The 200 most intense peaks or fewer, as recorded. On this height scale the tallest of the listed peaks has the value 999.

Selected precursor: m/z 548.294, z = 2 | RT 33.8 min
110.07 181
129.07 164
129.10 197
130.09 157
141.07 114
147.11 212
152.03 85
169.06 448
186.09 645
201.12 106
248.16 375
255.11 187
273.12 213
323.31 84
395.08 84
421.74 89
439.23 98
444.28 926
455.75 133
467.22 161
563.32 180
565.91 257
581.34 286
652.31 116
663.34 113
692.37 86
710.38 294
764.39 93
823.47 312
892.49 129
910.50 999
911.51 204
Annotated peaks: y(1) at 147.11; y(2) at 248.16; y(4) at 444.28; y(5) at 581.34; y(6) at 710.38; y(7) at 823.47; y(8) at 910.50; y(8)^2+ at 455.75; b(2) at 186.09; b(3) at 273.12; b(6) at 652.31; y(1)-H2O at 129.10; y(1)-NH3 at 130.09; y(6)-H2O at 692.37; y(8)-H2O at 892.49; b(2)-NH3 at 169.06; b(3)-H2O at 255.11; int(SL) at 201.12; int(SLEH) at 467.22; imm(H) at 110.07; y(8) 13C at 911.51
Sequence: GQSLEHPVTK (prob. 0.99)
Mods: none
Molecular formula: C47H78N14O16
Calculated mass: 1094.5720 Da
Residues whose order the peaks leave open: G1-Q2, P7-V8

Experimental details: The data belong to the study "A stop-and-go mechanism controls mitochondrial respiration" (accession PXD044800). organism=Saccharomyces cerevisiae. The protease here was trypsin. Tandem mass spectra were obtained on Orbitrap Exploris 480.